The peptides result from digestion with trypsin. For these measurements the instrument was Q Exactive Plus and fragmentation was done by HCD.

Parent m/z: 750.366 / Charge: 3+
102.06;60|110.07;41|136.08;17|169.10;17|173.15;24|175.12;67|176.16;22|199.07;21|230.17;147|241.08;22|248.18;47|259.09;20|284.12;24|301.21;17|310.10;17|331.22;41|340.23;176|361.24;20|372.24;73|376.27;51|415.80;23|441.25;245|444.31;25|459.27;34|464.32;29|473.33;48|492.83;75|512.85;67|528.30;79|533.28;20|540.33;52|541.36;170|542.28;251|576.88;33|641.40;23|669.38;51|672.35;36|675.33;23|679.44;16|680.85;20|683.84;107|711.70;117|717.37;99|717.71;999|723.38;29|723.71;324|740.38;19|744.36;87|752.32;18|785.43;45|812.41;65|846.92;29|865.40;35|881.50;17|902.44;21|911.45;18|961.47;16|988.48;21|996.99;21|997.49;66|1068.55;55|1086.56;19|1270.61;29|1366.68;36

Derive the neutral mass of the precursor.
2248.076 Da = 3 × (m/z − 1.00728).

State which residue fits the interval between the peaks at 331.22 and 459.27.
The distance between the peaks is 128.05, which fits the residue mass of glutamine (Q), 128.06.

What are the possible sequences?
(+229.16)-TQS(+79.97)GSLPADSDSDFK(+229.16)R (0.98)

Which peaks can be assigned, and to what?
175.12 -> y1 +R, 679.44 -> y3 +FK(+229.16), 340.23 -> y3++, 881.50 -> y5 +SD, 441.25 -> y5++, 542.28 -> y7++ +SD, 1366.68 -> y10 +PAD, 683.84 -> y10++, 740.38 -> y11++ +L, 812.41 -> y13++ +GS, 331.22 -> b1 +(+229.16)-T, 459.27 -> b2 +Q, 533.28 -> y7-H2O++, 675.33 -> y10-NH3++, 846.92 -> y14-H3PO4++, 528.30 -> b3-H3PO4, 672.35 -> b5-H3PO4, 752.32 -> b5-H2O, 785.43 -> b6-H3PO4, 865.40 -> b6-H2O, 1068.55 -> b9-H3PO4, 1270.61 -> b11-H3PO4, 717.71 -> parent-H3PO4+++, 744.36 -> parent-H2O+++, 169.10 -> PA internal, 284.12 -> PAD internal, 230.17 -> whole tag

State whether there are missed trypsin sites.
Uncut after K15; total 1.

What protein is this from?
Liprin-beta-2b isoform 1 (ppfibp2b, F1QB48), residues 577 to 592.